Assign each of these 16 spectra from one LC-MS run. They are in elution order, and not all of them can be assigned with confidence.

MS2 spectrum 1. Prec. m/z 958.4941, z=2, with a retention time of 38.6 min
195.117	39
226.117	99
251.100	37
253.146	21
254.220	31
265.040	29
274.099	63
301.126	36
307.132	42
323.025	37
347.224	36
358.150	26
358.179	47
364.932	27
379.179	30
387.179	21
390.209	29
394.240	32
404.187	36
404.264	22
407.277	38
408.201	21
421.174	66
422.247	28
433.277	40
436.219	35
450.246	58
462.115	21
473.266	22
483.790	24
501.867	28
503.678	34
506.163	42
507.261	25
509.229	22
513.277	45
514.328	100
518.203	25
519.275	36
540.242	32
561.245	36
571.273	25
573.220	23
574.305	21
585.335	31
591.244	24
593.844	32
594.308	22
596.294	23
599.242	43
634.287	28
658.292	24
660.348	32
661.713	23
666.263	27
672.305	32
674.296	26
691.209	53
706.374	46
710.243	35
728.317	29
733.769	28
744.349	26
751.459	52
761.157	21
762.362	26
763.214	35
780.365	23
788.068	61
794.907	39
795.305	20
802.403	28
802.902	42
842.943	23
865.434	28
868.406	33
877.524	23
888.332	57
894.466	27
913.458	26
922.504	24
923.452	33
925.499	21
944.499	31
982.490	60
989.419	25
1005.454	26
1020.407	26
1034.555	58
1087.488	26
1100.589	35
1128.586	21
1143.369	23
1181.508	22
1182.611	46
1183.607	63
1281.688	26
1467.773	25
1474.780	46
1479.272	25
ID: VNVHGGAVSLGHPIGMSGAR
Match confidence: 90%
Fragment annotation:
390.209  y4
982.490  y10
1182.611  y12
1281.688  y13
802.403  y17++
450.246  b4
507.261  b5
1128.586  b12
561.245  y6-NH3
842.943  y18-H2O++
1100.589  a12
802.902  y17++ M+1
1183.607  y12 M+1

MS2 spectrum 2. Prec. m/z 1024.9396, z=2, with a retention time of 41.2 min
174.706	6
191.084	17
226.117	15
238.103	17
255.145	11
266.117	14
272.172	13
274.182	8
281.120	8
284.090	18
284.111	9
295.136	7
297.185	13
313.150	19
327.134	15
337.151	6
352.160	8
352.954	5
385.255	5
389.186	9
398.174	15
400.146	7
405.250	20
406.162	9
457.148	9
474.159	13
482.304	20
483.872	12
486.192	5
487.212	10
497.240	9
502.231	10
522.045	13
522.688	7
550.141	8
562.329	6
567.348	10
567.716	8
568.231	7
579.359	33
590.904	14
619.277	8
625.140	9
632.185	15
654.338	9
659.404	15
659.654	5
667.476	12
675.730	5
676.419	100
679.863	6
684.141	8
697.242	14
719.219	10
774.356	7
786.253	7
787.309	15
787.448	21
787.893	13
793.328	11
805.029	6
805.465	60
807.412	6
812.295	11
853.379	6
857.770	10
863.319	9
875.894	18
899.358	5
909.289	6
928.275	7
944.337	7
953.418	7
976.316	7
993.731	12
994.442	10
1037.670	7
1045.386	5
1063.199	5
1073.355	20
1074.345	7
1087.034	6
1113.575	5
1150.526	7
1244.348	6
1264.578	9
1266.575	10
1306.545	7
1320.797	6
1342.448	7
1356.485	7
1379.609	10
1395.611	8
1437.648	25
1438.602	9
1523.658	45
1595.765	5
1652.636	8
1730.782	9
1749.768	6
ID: GDQPGASGDNDDDEPPPLPR
Match confidence: 99%
Fragment annotation:
272.172  y2
385.255  y3
482.304  y4
579.359  y5
676.419  y6
805.465  y7
1150.526  y10
1264.578  y11
1379.609  y12
1523.658  y14
398.174  b4
899.358  b10
255.145  y2-NH3
562.329  y5-NH3
787.448  y7-H2O
1730.782  y17-H2O
284.090  b3-NH3
226.117  internal PGA
313.150  internal PGAS
405.250  internal PPPL

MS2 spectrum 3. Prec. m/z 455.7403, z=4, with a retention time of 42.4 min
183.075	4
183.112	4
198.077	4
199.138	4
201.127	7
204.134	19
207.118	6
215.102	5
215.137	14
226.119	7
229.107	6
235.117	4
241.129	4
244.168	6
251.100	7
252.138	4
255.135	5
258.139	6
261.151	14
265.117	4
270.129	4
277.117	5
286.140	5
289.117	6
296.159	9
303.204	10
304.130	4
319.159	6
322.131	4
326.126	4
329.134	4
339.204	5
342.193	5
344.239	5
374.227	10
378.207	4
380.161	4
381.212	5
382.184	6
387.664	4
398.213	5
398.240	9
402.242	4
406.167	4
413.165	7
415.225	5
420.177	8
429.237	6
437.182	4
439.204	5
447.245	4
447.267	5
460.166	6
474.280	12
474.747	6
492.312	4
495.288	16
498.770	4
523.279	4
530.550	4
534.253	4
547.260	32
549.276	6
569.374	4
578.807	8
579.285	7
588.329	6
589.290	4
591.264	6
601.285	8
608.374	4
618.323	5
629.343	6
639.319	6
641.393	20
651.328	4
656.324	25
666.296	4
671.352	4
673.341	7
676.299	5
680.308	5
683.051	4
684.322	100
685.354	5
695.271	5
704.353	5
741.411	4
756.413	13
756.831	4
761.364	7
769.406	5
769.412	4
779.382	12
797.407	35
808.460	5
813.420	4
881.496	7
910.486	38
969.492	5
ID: QRFDHILYTGNTAVGK
Match confidence: 90%
Fragment annotation:
204.134  y2
303.204  y3
547.260  b4
684.322  b5
797.407  b6
910.486  b7
673.341  b11++
578.807  b9-H2O++
579.285  b9-NH3++
656.324  a5
769.412  a6

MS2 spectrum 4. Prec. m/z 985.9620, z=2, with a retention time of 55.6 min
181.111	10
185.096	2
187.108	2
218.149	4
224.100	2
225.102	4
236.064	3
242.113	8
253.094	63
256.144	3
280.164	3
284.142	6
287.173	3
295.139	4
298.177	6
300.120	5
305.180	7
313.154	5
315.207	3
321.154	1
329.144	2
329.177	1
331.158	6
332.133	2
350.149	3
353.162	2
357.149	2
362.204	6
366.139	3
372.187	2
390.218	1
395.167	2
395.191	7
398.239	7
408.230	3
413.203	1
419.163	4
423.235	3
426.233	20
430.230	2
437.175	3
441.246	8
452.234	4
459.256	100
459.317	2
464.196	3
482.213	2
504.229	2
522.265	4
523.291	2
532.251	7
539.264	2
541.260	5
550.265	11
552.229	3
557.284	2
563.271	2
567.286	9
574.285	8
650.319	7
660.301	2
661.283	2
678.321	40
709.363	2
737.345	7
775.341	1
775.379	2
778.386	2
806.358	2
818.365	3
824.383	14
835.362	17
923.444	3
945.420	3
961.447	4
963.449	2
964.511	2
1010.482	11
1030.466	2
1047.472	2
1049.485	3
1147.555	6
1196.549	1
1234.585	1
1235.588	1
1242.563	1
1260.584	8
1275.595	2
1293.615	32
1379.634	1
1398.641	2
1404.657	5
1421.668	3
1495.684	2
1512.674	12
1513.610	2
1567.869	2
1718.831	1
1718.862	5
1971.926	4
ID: HDPSLQPWSVSYDPGSAK
Match confidence: 99%
Fragment annotation:
218.149  y2
305.180  y3
362.204  y4
459.256  y5
574.285  y6
737.345  y7
824.383  y8
923.444  y9
1010.482  y10
1196.549  y11
1293.615  y12
1421.668  y13
1718.831  y16
253.094  b2
350.149  b3
437.175  b4
550.265  b5
678.321  b6
775.379  b7
961.447  b8
1147.555  b10
1234.585  b11
1512.674  b13
287.173  y3-H2O
441.246  y5-H2O
806.358  y8-H2O
1275.595  y12-H2O
1404.657  y13-NH3
332.133  b3-H2O
419.163  b4-H2O
532.251  b5-H2O
660.301  b6-H2O
661.283  b6-NH3
1030.466  b9-H2O
1379.634  b12-H2O
225.102  a2
522.265  a5
187.108  internal SV
242.113  internal PGS
256.144  internal PW-CO
280.164  internal PSL-H2O
284.142  internal PW
298.177  internal PSL
300.120  internal DPS
313.154  internal PGSA
413.203  internal DPSL
426.233  internal PSLQ
523.291  internal PSLQP
709.363  internal PSLQPW
1235.588  b11 M+1

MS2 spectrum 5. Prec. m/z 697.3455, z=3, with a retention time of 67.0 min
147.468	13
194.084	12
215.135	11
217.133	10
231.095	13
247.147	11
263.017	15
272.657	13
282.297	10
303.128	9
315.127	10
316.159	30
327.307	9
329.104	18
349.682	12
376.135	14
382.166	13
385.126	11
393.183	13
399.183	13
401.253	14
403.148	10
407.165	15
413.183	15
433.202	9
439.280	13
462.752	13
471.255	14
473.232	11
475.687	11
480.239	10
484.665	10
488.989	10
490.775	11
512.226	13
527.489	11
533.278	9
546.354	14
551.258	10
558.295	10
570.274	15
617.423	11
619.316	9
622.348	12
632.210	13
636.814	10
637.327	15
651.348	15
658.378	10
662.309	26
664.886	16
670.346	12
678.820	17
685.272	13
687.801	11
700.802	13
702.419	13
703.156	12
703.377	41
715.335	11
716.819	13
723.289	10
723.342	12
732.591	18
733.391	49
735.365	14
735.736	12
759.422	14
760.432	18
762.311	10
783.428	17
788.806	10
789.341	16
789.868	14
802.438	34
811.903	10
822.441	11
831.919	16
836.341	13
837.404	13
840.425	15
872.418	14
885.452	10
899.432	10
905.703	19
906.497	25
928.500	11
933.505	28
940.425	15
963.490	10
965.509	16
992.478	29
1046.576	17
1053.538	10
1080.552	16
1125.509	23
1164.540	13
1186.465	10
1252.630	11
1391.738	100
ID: HFPVEIDTADYVSSGPSIR
Match confidence: 90%
Fragment annotation:
703.377  y7
802.438  y8
965.509  y9
1080.552  y10
1252.630  y12
1125.509  b10
992.478  b9-H2O

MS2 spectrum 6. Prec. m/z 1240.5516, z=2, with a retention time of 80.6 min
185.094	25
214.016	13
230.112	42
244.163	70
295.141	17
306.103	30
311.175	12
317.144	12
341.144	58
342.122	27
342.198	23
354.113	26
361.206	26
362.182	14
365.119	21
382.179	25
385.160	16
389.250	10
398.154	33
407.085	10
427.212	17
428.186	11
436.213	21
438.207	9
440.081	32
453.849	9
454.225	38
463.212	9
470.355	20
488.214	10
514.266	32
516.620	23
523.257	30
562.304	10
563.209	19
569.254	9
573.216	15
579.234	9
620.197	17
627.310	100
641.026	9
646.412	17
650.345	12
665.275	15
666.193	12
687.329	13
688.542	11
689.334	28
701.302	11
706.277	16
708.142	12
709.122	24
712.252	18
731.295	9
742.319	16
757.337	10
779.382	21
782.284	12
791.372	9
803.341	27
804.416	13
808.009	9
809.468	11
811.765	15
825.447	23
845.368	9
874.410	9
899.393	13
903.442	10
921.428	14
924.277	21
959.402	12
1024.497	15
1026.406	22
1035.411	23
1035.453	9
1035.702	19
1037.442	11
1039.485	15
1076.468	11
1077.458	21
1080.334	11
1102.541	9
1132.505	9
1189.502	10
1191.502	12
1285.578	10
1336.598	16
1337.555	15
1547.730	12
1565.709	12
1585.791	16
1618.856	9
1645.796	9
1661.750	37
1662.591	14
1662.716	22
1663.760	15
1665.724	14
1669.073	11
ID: FMSPDQLPVEFGGTMTDPDGNPK
Match confidence: 90%
Fragment annotation:
244.163  y2
627.310  y6
1132.505  y11
1189.502  y12
1336.598  y13
1661.750  y16
706.277  b6
899.393  b8-NH3

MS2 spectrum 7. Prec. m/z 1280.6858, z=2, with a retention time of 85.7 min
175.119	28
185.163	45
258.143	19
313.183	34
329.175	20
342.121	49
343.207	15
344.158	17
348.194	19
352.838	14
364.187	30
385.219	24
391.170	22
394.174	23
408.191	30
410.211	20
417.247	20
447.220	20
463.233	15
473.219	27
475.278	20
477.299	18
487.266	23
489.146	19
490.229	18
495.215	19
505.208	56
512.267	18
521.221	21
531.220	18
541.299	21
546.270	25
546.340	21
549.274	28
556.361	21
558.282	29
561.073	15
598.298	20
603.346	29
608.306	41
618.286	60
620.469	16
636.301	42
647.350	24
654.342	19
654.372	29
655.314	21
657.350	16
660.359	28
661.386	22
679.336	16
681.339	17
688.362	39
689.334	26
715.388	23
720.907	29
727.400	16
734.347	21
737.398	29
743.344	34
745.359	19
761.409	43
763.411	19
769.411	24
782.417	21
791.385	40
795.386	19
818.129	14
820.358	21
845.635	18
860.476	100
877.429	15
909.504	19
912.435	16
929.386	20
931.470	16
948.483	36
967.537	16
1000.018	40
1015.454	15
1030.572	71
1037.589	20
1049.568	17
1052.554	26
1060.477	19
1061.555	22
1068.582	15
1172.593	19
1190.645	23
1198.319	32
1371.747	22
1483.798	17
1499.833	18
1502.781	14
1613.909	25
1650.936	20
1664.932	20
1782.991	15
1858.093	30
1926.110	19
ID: SGQSYLAAGLLQNQVAVVTGGATGIGK
Match confidence: 90%
Fragment annotation:
475.278  y5
603.346  y7
660.359  y8
761.409  y9
860.476  y10
1030.572  y12
1371.747  y15
1499.833  y16
1782.991  y19
636.301  b6
948.483  b10
1061.555  b11
505.208  b5-H2O
618.286  b6-H2O
689.334  b7-H2O
931.470  b10-NH3
1172.593  b12-NH3
258.143  internal VTG
313.183  internal LAAG
364.187  internal SYL

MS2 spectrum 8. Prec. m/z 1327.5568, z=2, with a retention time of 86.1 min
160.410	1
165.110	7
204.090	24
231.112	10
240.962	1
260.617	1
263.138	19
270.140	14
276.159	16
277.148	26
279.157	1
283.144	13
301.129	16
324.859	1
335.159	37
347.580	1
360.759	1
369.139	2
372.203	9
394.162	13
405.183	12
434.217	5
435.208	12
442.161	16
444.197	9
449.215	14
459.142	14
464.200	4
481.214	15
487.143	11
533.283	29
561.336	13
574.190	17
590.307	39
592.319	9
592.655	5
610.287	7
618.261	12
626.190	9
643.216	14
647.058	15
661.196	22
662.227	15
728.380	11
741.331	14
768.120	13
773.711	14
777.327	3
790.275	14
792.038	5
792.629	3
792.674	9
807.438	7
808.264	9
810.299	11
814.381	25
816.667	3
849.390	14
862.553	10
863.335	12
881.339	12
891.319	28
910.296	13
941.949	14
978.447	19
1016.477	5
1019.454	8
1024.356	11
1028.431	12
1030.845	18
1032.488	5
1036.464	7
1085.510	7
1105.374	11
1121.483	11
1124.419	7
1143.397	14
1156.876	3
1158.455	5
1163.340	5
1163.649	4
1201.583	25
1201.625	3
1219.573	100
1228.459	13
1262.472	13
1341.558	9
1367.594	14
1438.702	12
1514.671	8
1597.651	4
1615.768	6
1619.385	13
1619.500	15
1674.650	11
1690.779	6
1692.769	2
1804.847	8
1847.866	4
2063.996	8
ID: (pyro)-QMDESSFTMTFFGQGYSHGVSAEK
Match confidence: 90%
Fragment annotation:
276.159  y2
434.217  y4
533.283  y5
590.307  y6
1219.573  y12
610.287  y12++
487.143  b4
574.190  b5
661.196  b6
808.264  b7
1016.477  y10-H2O
1201.583  y12-H2O
643.216  b6-H2O
790.275  b7-H2O
891.319  b8-H2O

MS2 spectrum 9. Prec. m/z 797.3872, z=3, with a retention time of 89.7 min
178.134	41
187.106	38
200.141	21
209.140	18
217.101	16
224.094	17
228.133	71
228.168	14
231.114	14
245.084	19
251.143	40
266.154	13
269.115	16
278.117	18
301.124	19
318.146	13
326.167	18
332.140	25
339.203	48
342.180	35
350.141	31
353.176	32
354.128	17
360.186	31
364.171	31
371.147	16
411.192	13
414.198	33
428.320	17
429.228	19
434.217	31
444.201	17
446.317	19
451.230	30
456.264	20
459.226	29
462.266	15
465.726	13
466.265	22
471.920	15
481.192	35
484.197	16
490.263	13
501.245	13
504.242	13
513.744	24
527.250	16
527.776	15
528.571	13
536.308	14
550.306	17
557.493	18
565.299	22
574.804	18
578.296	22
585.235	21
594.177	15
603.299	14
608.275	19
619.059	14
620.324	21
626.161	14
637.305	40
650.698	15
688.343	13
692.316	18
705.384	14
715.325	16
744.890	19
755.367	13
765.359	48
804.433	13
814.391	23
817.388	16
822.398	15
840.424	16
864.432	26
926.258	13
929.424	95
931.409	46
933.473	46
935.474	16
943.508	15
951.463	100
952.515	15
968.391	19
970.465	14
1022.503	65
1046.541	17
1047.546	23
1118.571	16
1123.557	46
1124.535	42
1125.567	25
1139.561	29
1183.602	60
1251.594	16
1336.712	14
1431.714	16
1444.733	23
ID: HLMSLTMDPLQTASVQWFER
Match confidence: 99%
Fragment annotation:
451.230  y3
637.305  y4
765.359  y5
864.432  y6
951.463  y7
1022.503  y8
1123.557  y9
1251.594  y10
342.180  b6++
814.391  b7
929.424  b8
513.744  b9++
1139.561  b10
970.465  b17++
933.473  y7-H2O
1444.733  y12-NH3
755.367  b14-NH3++
339.203  internal PLQ
501.245  internal SVQW

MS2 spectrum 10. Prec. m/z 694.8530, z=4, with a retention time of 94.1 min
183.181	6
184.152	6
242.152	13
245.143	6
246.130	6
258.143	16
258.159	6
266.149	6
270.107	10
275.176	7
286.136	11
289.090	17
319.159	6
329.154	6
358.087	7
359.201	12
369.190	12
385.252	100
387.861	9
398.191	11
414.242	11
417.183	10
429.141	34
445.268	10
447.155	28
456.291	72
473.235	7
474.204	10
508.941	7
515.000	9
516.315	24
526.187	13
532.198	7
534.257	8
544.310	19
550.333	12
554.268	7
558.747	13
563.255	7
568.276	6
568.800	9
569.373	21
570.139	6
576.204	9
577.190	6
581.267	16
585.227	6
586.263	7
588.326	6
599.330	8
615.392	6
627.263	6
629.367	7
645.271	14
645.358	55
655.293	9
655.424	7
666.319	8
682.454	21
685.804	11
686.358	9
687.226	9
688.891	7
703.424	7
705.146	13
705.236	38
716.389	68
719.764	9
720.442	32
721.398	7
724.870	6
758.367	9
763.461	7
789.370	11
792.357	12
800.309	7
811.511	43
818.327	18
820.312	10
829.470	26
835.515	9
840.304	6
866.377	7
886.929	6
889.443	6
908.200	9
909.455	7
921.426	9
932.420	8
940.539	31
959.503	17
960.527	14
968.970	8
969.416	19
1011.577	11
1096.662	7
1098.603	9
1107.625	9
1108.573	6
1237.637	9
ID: FGFQTPNVTFLHGQIEMLAEAGIQK
Match confidence: 90%
Fragment annotation:
275.176  y2
445.268  y4
516.315  y5
645.358  y6
716.389  y7
829.470  y8
960.527  y9
508.941  y14+++
581.267  b5
792.357  b7
258.143  y2-NH3
563.255  b5-H2O
686.358  b12-H2O++

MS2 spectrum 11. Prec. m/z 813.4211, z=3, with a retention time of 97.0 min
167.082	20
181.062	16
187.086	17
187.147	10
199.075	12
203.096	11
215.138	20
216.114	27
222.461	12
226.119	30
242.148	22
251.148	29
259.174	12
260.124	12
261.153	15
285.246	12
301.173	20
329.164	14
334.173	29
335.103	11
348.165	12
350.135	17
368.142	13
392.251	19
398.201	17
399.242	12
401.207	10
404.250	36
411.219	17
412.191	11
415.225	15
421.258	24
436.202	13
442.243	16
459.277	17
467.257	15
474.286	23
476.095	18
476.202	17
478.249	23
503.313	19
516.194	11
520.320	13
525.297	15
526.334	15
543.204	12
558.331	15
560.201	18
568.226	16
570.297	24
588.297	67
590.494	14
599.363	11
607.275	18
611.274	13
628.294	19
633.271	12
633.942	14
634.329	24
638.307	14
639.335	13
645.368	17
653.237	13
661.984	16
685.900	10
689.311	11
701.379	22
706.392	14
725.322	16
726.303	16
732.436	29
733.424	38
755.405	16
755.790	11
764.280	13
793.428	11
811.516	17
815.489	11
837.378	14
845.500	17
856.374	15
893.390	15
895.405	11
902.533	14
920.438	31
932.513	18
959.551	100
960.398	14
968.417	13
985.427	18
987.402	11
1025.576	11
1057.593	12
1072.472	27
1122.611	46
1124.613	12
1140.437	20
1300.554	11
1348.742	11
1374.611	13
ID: EDTNTITDLSILYGGIGATVVSAK
Match confidence: 90%
Fragment annotation:
404.250  y4
503.313  y5
732.436  y8
845.500  y9
902.533  y10
959.551  y11
1122.611  y12
543.204  b5-H2O
1072.472  b10-H2O

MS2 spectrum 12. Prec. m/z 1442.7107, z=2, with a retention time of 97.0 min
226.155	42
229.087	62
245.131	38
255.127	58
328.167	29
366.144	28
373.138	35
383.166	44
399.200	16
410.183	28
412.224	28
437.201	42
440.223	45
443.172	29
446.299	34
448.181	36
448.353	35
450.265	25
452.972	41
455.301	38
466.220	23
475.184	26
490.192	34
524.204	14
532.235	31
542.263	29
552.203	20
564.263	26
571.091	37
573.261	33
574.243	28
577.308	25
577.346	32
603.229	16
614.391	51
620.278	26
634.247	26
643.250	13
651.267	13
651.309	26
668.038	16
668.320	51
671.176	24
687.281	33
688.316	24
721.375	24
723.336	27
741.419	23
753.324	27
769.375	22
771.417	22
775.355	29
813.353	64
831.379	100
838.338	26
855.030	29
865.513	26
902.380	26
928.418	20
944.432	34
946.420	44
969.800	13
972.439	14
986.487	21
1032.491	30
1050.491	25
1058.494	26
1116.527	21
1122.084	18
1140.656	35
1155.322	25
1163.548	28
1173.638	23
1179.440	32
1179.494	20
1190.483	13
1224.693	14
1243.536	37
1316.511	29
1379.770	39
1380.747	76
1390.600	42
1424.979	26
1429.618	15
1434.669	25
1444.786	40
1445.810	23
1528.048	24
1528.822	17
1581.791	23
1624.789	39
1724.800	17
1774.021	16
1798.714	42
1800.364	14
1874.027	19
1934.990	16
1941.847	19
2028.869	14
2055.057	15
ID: NNPGWVYISPFDDPLIWEGHTSLVK
Match confidence: 90%
Fragment annotation:
446.299  y4
741.419  y7
1379.770  y12
383.166  b4
668.320  b6
831.379  b7
366.144  b4-NH3
813.353  b7-H2O

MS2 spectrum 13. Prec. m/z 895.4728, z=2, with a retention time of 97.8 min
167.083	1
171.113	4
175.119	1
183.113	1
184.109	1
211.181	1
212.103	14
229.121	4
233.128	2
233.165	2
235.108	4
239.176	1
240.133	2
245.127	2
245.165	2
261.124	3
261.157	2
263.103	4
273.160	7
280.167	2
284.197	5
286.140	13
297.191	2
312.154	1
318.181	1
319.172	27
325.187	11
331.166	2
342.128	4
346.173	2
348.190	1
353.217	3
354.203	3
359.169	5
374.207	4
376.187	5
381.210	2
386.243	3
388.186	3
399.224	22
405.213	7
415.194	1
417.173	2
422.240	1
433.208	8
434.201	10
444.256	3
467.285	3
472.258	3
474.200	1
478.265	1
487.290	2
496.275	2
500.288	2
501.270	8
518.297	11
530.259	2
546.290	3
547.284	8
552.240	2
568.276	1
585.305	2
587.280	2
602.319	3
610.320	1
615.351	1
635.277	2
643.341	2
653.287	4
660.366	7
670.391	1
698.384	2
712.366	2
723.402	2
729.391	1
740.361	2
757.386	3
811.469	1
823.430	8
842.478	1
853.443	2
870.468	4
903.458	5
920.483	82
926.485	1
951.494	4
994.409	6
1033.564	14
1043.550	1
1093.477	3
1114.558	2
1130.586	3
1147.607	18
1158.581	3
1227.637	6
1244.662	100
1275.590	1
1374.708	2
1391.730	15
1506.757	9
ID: LGLDFPNLPYLIDGSR
Match confidence: 99%
Fragment annotation:
175.119  y1
319.172  y3
434.201  y4
547.284  y5
660.366  y6
823.430  y7
920.483  y8
1033.564  y9
1147.607  y10
1244.662  y11
1391.730  y12
1506.757  y13
171.113  b2
284.197  b3
399.224  b4
546.290  b5
643.341  b6
757.386  b7
870.468  b8
1130.586  b10
245.127  y2-NH3
417.173  y4-NH3
530.259  y5-NH3
903.458  y8-NH3
1227.637  y11-NH3
1374.708  y12-NH3
381.210  b4-H2O
740.361  b7-NH3
853.443  b8-NH3
518.297  a5
615.351  a6
729.391  a7
842.478  a8
184.109  internal PN-CO
212.103  internal PN
233.128  internal PY-CO
235.108  internal DF-CO
261.124  internal PY
263.103  internal DF
286.140  internal GLD
325.187  internal PNL
359.169  internal FPN
374.207  internal LPY
376.187  internal LDF
433.208  internal GLDF
472.258  internal FPNL
474.200  internal DFPN
487.290  internal LPYL
585.305  internal PNLPY
602.319  internal PYLID
698.384  internal PNLPYL
Likely also present: HGEEVTPEDVLSAAMYPDVFAQFK, charge 3, m/z 894.08; its peaks: y3 422.240, b5 552.240, b6 653.287, y8 951.494, b9 994.409, b10 1093.477, y9 1114.558

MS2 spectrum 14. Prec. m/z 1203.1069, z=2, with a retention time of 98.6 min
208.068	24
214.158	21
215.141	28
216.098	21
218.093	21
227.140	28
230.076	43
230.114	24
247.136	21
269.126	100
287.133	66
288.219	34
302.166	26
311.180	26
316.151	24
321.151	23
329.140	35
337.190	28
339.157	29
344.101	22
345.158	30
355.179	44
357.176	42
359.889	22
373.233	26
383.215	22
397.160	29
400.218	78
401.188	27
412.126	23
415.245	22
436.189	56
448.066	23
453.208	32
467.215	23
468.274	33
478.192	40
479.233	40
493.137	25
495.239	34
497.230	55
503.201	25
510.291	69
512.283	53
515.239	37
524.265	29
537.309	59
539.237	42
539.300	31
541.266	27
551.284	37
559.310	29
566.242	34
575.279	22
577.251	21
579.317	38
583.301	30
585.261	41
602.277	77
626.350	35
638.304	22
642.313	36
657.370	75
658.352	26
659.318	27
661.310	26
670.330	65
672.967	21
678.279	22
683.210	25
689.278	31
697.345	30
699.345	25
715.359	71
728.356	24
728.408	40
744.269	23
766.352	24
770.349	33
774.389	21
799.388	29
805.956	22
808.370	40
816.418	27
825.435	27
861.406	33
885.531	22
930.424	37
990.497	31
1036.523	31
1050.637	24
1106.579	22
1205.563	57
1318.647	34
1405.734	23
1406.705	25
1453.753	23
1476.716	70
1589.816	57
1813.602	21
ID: GTQLDSLTLASINTDFAFSLYK
Match confidence: 99%
Fragment annotation:
510.291  y4
657.370  y5
728.408  y6
990.497  y8
1205.563  y10
1318.647  y11
1476.716  y13
1589.816  y14
287.133  b3
400.218  b4
515.239  b5
602.277  b6
715.359  b7
816.418  b8
269.126  b3-H2O
497.230  b5-H2O
585.261  b6-NH3
697.345  b7-H2O
799.388  b8-NH3
316.151  internal LDS
357.176  internal QLD
478.192  internal NTDF

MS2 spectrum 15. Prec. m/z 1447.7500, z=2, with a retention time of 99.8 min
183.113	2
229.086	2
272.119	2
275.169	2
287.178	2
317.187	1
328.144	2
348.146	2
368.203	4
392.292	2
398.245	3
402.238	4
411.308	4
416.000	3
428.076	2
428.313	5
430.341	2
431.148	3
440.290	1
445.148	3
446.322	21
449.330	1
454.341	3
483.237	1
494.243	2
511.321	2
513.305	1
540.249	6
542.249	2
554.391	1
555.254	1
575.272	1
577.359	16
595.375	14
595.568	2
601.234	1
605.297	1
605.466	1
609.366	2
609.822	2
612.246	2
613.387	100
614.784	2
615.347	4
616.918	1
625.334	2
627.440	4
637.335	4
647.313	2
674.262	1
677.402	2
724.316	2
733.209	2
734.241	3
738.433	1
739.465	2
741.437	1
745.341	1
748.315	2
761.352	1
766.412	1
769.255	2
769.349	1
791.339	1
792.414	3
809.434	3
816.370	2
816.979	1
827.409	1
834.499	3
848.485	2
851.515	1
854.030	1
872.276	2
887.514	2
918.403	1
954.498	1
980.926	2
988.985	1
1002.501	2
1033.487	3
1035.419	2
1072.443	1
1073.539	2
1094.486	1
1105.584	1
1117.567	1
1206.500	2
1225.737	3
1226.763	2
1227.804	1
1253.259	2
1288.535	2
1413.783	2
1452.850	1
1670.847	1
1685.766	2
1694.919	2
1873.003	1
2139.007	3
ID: AAVAGEDGRM(ox)IAGQVLDINLAAEPKVNR
Match confidence: 60%
Fragment annotation:
613.387  y5
827.409  b9
1670.847  b17

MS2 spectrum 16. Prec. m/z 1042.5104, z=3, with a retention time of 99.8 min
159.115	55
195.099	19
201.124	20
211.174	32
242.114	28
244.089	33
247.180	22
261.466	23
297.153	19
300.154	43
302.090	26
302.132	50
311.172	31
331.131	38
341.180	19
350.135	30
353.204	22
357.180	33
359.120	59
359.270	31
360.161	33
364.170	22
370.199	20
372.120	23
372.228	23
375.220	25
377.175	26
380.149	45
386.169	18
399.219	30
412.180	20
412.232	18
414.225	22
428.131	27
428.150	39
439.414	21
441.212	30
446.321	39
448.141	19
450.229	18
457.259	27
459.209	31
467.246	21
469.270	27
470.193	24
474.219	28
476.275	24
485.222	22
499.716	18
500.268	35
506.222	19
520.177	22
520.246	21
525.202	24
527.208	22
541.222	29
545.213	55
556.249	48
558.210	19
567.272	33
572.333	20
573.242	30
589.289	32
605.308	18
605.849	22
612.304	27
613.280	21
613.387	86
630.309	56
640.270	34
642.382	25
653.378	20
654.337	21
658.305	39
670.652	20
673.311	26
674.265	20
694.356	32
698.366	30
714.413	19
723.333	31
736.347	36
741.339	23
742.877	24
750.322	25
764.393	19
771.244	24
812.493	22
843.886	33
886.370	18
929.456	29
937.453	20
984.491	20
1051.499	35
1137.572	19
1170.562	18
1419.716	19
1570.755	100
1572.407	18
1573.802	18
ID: SVDDAGITVIGELGLDPGLDHMLAMETIDK
Match confidence: 90%
Fragment annotation:
375.220  y3
476.275  y4
605.308  y5
736.347  y6
1051.499  y9
1570.755  y14
302.132  b3
545.213  b6
658.305  b7
360.161  y6-NH3++
1170.562  y10-H2O
470.193  b5-H2O
527.208  b6-H2O
741.339  b8-H2O
159.115  a2

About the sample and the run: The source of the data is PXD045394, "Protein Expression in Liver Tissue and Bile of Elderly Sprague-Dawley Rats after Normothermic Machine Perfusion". Species sampled: Rattus norvegicus. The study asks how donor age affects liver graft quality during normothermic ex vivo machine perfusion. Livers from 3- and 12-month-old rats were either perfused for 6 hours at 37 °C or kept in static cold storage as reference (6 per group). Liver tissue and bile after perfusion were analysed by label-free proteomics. Conditions of this sample: strain: Sprague-Dawley; material: liver tissue. enzyme=trypsin. Acquired on impact II.